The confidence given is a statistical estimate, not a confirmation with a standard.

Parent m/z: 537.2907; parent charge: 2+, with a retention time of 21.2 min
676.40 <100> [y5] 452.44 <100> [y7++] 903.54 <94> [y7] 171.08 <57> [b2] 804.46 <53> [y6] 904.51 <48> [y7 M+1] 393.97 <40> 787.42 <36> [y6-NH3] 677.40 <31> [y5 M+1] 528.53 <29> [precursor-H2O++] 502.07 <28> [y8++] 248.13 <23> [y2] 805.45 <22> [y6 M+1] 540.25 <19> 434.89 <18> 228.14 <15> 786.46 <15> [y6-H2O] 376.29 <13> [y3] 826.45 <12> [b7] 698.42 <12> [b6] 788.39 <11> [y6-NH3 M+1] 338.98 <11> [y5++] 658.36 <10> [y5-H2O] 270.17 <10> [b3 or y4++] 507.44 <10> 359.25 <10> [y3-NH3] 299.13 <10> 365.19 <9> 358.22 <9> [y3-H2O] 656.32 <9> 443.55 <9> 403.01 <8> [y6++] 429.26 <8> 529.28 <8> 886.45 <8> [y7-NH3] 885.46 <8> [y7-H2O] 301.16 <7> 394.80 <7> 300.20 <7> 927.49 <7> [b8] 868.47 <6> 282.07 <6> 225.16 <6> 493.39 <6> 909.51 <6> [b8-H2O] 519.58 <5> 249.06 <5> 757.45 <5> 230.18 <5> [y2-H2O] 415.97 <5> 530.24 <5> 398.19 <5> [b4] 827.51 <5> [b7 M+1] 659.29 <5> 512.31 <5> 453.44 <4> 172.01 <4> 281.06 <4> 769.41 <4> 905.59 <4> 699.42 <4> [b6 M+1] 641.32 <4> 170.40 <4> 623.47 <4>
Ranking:
- AVVQHYQTK (confidence 0.99)
Molecular formula: C48H76N14O14
Calculated mass: 1072.5665 Da
Share of listed intensity explained: 75%
Bonds covered: 7 of 8
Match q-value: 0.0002
Order taken from the database: H5-Y6

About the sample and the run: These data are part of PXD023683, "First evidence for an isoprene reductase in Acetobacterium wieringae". Digested with trypsin. Acquisition: HCD on Orbitrap Fusion Lumos. Low-resolution MS/MS; allow 0.5 m/z on fragment masses.